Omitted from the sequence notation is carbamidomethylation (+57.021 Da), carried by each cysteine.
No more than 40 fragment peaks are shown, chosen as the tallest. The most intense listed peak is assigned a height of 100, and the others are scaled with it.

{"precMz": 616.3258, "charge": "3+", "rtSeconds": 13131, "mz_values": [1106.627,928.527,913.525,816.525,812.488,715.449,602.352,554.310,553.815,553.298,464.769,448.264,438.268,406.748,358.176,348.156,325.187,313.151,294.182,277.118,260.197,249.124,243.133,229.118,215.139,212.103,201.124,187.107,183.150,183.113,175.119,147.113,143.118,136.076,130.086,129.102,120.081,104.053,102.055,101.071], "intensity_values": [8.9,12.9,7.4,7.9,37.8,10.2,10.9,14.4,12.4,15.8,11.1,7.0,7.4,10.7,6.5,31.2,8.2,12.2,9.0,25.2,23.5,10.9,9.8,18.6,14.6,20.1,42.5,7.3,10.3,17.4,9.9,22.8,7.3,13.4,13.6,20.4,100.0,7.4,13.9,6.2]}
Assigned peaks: 147.113 y1; 260.197 y2; 602.352 y5; 812.488 y7; 406.748 y7++; 229.118 b2; 129.102 y1-H2O; 130.086 y1-NH3; 448.264 y8-H2O++; 1106.627 y10-H2O; 553.815 y10-H2O++; 554.310 y10-NH3++; 358.176 b3-H2O; 102.055 a1; 201.124 a2; 212.103 int(PN); 249.124 int(FE-CO); 277.118 int(FE); 313.151 int(PNT); 325.187 int(PIN); 348.156 int(FEA); 438.268 int(PINI); 553.298 int(PINID); 120.081 F immonium
Shortlist:
- EVFEAFPNTPINIDIK - 0.90
Modifications: none; Elemental formula: C86H131N19O26; Calculated mass: 1845.9513 Da; Intensity explained: 75%; Backbone bonds with an ion: 5 of 15; Protein match: Lysophospholipase D GDPD1 (GDPD1, Q8N9F7); Measured neutral mass: 1845.956 Da; Order not fixed by the main ion series: E1-V2, F3-T9, P10-I11, N12-D14

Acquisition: The sample material stems from Homo sapiens. Experimental condition: material: cell line; strain: OVISE. The enzyme used for digestion was trypsin. The method of fragmentation was HCD.